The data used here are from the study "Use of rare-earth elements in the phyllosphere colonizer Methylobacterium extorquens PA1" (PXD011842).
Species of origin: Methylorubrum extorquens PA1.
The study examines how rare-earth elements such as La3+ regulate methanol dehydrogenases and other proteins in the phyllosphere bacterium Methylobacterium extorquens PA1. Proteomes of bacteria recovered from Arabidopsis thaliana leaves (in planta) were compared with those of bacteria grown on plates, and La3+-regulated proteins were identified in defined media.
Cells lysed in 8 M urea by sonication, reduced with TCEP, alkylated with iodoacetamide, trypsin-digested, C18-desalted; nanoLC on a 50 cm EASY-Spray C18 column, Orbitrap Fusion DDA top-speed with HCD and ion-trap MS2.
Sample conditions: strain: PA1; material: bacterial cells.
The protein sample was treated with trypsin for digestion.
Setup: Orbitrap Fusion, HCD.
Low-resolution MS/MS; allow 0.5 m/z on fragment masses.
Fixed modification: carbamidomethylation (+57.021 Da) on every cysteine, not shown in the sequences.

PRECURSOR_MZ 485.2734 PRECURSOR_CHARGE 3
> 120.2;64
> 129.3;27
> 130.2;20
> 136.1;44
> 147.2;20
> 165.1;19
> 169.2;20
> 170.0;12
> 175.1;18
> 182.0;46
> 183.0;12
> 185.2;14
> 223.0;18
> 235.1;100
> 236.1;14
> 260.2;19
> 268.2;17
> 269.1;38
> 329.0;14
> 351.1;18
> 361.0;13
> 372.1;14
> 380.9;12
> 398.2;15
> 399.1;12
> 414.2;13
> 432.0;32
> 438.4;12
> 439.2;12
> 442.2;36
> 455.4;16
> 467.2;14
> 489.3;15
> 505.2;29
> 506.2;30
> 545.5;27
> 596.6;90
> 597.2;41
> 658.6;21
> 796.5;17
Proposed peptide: DFFRTELIATLK (high)
Modified residues: none
Calculated monoisotopic mass: 1452.7977 Da
Precursor mass error: +0.5 ppm
Intensity explained: 38%
Neutral mass: 1452.798 Da
Residues whose order the peaks leave open: D1-F2, F3-E6, I8-T10
Annotation:
> 120.2;64 immonium F
> 129.3;27 unassigned
> 130.2;20 unassigned
> 136.1;44 unassigned
> 147.2;20 y1+
> 165.1;19 unassigned
> 169.2;20 unassigned
> 170.0;12 unassigned
> 175.1;18 unassigned
> 182.0;46 unassigned
> 183.0;12 unassigned
> 185.2;14 unassigned
> 223.0;18 unassigned
> 235.1;100 a2+
> 236.1;14 unassigned
> 260.2;19 y2+
> 268.2;17 unassigned
> 269.1;38 unassigned
> 329.0;14 unassigned
> 351.1;18 unassigned
> 361.0;13 unassigned
> 372.1;14 unassigned
> 380.9;12 unassigned
> 398.2;15 unassigned
> 399.1;12 unassigned
> 414.2;13 y4-H2O+
> 432.0;32 unassigned
> 438.4;12 unassigned
> 439.2;12 unassigned
> 442.2;36 unassigned
> 455.4;16 b7++
> 467.2;14 unassigned
> 489.3;15 unassigned
> 505.2;29 unassigned
> 506.2;30 unassigned
> 545.5;27 y5+
> 596.6;90 y10++
> 597.2;41 unassigned
> 658.6;21 y6+
> 796.5;17 b6+